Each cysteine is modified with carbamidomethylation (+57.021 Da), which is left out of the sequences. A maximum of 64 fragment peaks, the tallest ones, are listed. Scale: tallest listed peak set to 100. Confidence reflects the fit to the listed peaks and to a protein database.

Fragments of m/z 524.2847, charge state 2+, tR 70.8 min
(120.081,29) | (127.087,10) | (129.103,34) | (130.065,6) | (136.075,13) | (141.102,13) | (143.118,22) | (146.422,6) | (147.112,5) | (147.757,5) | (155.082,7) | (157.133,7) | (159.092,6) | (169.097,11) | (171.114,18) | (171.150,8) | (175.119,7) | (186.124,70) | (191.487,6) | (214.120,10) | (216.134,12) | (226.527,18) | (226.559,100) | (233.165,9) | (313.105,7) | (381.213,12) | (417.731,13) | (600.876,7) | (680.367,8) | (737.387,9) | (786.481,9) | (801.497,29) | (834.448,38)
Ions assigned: {"y1 +K": 147.112, "y3 +SF": 381.213, "y5 +LW": 680.367, "y6 +G": 737.387, "y7 +P": 834.448, "y7^2": 417.731, "b2 +NV": 214.120, "y1-18": 129.103, "a2": 186.124, "imm F": 120.081, "imm W": 159.092}
Candidates: {"NVPGLWSFK": 0.99}
Modified residues: none
Calculated monoisotopic mass: 1046.5549 Da
Mass error: -0.1 ppm
Explained intensity: 41%
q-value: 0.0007
Measured neutral mass: 1046.555 Da

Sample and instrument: Source organism: Fomitopsis pinicola. The protease used was trypsin. Instrument | Orbitrap Exploris 480.